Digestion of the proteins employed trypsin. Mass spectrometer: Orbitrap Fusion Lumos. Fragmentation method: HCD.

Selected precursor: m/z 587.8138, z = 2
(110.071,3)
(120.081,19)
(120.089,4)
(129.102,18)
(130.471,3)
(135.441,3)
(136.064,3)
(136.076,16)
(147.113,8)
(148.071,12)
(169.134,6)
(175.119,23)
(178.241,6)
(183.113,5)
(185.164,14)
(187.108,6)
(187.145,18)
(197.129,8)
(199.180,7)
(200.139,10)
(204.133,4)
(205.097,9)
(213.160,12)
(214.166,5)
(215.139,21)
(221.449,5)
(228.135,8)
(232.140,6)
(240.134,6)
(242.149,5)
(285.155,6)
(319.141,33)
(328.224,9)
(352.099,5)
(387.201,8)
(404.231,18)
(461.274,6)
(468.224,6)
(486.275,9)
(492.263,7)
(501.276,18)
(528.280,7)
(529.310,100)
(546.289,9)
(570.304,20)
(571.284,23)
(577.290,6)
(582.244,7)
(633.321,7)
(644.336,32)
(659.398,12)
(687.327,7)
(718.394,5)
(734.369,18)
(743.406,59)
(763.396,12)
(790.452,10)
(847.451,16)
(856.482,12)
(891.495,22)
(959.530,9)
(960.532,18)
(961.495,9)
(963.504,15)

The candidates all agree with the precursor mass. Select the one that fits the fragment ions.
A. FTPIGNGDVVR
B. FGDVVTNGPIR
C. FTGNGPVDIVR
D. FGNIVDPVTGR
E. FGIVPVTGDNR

D. Matched fragment ions of the b and y series: 1 for A, 2 for B, 1 for C, 8 for D and 2 for E.

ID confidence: confident, 99%
Fragment annotation:
* 120.081 = imm F
* 175.119 = y1+
* 205.097 = b2+
* 232.140 = y2+
* 285.155 = int GNI
* 319.141 = b3+
* 529.310 = y5+
* 644.336 = y6+
* 743.406 = y7+
* 856.482 = y8+